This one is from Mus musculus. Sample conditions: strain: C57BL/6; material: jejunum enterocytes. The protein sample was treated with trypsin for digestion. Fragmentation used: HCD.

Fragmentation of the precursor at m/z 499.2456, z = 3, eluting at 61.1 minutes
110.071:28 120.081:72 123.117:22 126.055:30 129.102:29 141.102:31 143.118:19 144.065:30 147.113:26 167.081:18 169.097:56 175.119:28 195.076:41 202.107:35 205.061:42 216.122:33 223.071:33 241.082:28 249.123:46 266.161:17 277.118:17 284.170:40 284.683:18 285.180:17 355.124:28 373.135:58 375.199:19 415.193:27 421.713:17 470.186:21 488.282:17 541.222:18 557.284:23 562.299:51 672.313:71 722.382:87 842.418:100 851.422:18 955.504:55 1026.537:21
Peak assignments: y1 +K 147.113 | y2 +H 284.170 | y4 +C(cam)L 557.284 | y5 +D 672.313 | y7 +GI 842.418 | y7^2 421.713 | y8 +L 955.504 | y9 +A 1026.537 | y10^2 +P 562.299 | y10^3 375.199 | b3 +(ac)-ESN 373.135 | b4 +P 470.186 | b5 +A 541.222 | y1-18 129.102 | y2-18 266.161 | b2-18 241.082 | b3-18 355.124 | a1 144.065 | int(PA-28) 141.102 | int(PA) 169.097 | immonium H 110.071
Top candidate: (ac)-ESNPALGIDC(cam)LHK (prob. 90%)
Explained intensity: 55%; Bonds covered: 8 of 12; Taxon: Mus musculus; Measured neutral mass: 1494.715 Da; Order not fixed by the main ion series: E1-N3, G7-I8, C10-L11